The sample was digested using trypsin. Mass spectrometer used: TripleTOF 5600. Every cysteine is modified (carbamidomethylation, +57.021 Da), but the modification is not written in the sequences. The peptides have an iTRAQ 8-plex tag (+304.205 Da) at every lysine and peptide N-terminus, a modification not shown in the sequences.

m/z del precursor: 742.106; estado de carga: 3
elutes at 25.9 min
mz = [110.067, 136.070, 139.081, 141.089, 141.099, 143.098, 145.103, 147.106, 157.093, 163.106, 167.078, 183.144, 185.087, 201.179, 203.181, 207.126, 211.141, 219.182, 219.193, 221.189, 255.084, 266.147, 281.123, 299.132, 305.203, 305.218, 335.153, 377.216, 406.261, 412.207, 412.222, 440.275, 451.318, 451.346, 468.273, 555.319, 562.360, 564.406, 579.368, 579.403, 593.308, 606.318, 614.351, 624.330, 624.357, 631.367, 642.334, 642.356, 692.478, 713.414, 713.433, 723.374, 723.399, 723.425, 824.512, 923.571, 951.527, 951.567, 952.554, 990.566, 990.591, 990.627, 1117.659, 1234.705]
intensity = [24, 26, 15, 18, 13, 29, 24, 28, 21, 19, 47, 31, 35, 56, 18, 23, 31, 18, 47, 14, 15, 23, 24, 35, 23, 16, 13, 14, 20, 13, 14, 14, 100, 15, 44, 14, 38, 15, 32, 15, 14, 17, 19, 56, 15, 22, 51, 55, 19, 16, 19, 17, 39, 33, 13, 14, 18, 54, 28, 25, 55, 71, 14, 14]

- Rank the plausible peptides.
    YSSVPLPSVPSNIQK (prob. 0.99)

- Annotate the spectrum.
  281.123 (internal PSN-H2O), 299.132 (internal PSN), 440.275 (a1), 451.318 (y1), 468.273 (b1), 555.319 (b2), 562.360 (y2-NH3), 579.368 (y2), 614.351 (a3), 624.330 (b3-H2O), 642.334 (b3), 723.399 (b4-H2O), 951.527 (b6), 990.591 (y6), 1234.705 (b9)

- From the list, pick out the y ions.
  y1, y2 and y6.

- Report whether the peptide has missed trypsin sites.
  None were missed.

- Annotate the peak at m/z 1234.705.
  That peak, m/z 1234.705, is b9: the first 9 residues (YSSVPLPSV), charge 1+.

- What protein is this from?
  Beta-galactosidase (Ahy_B08g094380, A0A444Y8S4), residues 404 to 418 (other genes whose proteins hold it: 1).